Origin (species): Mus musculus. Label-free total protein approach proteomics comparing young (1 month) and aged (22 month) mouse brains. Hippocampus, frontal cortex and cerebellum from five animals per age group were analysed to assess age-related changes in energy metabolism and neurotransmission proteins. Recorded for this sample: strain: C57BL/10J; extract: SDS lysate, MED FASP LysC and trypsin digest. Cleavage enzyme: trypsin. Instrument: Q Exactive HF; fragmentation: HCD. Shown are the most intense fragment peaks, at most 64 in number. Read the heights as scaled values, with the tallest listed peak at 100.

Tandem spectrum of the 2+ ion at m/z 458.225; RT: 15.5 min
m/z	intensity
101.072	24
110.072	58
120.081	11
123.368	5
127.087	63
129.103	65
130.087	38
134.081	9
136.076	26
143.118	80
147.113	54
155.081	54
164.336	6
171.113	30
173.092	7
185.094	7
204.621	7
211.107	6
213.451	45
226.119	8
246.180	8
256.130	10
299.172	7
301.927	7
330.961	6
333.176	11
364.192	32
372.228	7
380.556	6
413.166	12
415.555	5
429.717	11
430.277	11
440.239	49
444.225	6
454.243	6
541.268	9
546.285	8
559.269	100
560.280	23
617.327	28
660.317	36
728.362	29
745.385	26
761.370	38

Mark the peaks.
147.113  y1 +K
333.176  y3 +AD
559.269  y5 +PE
660.317  y6 +T
761.370  y7 +T
429.717  y8++ +P
155.081  b2 +GP
256.130  b3 +T
129.103  y1-H2O
130.087  y1-NH3
541.268  y5-H2O
127.087  a2
413.166  internal-PEAD

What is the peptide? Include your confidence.
1. GPTTPEADK, 99%

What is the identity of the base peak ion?
The signal at m/z 559.269 is annotated y5: the last 5 residues (PEADK), charge 1+.

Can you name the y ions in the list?
y1, y3, y5, y6, y7 and y8.

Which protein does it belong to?
Glutamate dehydrogenase 1, mitochondrial (Glud1, P26443), residues 407 to 415.

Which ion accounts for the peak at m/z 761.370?
m/z 761.370 is identified as y7, representing the last 7 residues (TTPEADK), charge 1+.